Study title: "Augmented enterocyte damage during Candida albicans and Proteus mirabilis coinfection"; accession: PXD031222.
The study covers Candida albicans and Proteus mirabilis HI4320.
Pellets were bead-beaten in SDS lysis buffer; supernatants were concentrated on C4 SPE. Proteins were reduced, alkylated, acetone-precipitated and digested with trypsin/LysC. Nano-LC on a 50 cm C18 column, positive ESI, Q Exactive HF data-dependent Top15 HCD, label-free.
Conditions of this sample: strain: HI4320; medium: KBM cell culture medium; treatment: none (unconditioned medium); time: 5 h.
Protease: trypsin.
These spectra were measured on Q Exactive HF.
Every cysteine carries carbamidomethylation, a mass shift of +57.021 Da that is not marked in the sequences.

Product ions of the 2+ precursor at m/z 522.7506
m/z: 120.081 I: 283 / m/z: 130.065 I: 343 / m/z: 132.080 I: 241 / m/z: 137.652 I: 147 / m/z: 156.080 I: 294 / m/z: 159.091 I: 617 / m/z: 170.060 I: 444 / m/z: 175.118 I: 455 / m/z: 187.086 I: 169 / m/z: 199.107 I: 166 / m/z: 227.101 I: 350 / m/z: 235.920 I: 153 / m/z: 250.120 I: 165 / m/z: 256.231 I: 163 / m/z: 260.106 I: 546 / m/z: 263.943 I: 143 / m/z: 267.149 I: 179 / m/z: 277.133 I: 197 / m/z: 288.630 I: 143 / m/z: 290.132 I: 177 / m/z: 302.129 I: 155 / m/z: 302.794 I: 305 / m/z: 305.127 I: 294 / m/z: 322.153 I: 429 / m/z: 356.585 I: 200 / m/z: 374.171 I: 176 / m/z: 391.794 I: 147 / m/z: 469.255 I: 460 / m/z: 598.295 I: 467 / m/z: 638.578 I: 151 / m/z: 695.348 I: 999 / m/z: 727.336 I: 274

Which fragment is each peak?
175.12 y1+
469.26 y3+
598.30 y4+
695.35 y5+
322.15 a2+
374.17 PEF internal
120.08 F immonium
159.09 W immonium

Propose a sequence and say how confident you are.
WYPEFFR, probability 0.98

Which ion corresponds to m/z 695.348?
mz=695.348; ion=y5+; description=the last 5 residues (PEFFR), charge 1+

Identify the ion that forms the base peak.
mz=695.348; ion=y5+; description=the last 5 residues (PEFFR), charge 1+